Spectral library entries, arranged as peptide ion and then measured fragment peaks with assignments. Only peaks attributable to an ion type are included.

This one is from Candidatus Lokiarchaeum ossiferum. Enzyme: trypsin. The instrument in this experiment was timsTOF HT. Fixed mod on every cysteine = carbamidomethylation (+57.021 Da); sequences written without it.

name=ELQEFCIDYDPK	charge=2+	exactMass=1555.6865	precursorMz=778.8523
n	m/z (Th)	Int.	Ion
1	215.1369	18	a2
2	353.1808	41	b3-H2O
3	482.2287	38	b4-H2O
4	500.2290	22	b4
5	522.2579	21	y4
6	629.3034	10	b5-H2O
7	637.2806	73	y5
8	649.2831	25	y10-NH3++
9	649.7884	37	y10-NH3++ iso1
10	657.7885	19	y10++
11	733.3369	11	y6-NH3
12	750.3699	52	y6
13	910.3956	81	y7
14	1057.4680	100	y8
15	1186.5088	23	y9
$$$$
Confidence: confident, 99%

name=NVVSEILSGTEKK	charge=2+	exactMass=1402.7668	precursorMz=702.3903
n	m/z (Th)	Int.	Ion
1	214.1155	8	b2
2	313.1879	4	b3
3	316.1501	3	int VSE
4	443.2507	3	int SEIL
5	493.7834	9	y9-H2O++
6	502.7823	3	y9++
7	505.3014	3	y4
8	511.2535	3	b5-H2O
9	529.2601	3	b5
10	562.3196	13	y5
11	595.8359	20	y11++
12	596.3365	29	y11++ iso1
13	642.3373	7	b6
14	645.3669	3	y12++
15	649.3480	28	y6
16	693.3806	6	prec-H2O++
17	744.4225	5	y7-H2O
18	755.4253	4	b7
19	762.4374	36	y7
20	875.5256	7	y8
21	1004.5708	8	y9
22	1073.5933	3	y10-H2O
23	1091.5898	100	y10
24	1190.6604	60	y11
25	1257.6729	3	b12
$$$$
Confidence: confident, 99%